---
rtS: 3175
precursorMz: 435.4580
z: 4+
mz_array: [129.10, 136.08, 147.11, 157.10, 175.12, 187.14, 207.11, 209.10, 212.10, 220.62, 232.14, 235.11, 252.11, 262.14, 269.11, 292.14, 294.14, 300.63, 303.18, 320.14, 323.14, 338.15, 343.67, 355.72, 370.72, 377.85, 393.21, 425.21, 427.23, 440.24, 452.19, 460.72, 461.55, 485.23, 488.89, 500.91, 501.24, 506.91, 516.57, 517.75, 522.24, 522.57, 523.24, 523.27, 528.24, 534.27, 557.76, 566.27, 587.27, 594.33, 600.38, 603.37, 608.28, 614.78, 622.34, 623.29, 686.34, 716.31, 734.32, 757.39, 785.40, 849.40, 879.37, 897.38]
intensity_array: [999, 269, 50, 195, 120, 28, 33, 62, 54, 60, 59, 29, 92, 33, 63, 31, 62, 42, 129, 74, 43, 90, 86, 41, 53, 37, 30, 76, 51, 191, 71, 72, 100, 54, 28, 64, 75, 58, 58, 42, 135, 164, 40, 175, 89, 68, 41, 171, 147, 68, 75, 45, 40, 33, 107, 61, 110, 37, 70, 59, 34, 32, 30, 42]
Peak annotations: 175.12 -> y1 +R, 232.14 -> y2 +G, 303.18 -> y3 +A, 440.24 -> y4 +H, 220.62 -> y4^2, 587.27 -> y5 +M(ox), 294.14 -> y5^2, 686.34 -> y6 +V, 343.67 -> y6^2, 849.40 -> y7 +Y, 425.21 -> y7^2, 460.72 -> y8^2 +A, 517.75 -> y9^2 +N, 566.27 -> y10^2 +P, 377.85 -> y10^3, 623.29 -> y11^2 +N, 461.55 -> y12^3 +H, 485.23 -> y13^3 +A, 528.24 -> y14^3 +E, 157.10 -> b2 +GV, 608.28 -> b6, 522.24 -> b15^3, 523.27 -> y5-CH4SO, 262.14 -> y5-CH4SO^2, 622.34 -> y6-CH4SO, 785.40 -> y7-CH4SO, 393.21 -> y7-CH4SO^2, 534.27 -> y10-CH4SO^2, 557.76 -> y10-NH3^2, 614.78 -> y11-NH3^2, 129.10 -> a2, 207.11 -> internal AY-CO, 209.10 -> internal AH, 212.10 -> internal NP, 235.11 -> internal AY, 252.11 -> internal HN, 320.14 -> internal EAH-H2O, 323.14 -> internal AHN, 338.15 -> internal EAH, 452.19 -> internal EAHN, 136.08 -> imm. Y, 522.57 -> b15^3 iso1
Best hit: GVEAHNPNAYVM(ox)HAGR - 99%
Mods: oxidation on M12; Molecular formula: C73H111N25O23S; Error: +1.4 ppm; From protein: Tripeptidyl-peptidase 2 (TppII, Q9V6K1); Measured neutral mass: 1737.803 Da; Residues the ladder does not order: G1-V2

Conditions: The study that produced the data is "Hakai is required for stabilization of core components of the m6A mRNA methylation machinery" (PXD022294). The sample comes from Drosophila melanogaster. Sample conditions: strain: S2R+; material: cells; genotype: control knockdown (lacZ dsRNA). Enzyme used for proteolysis: trypsin. Spectra from Q Exactive Plus, fragmentation method HCD.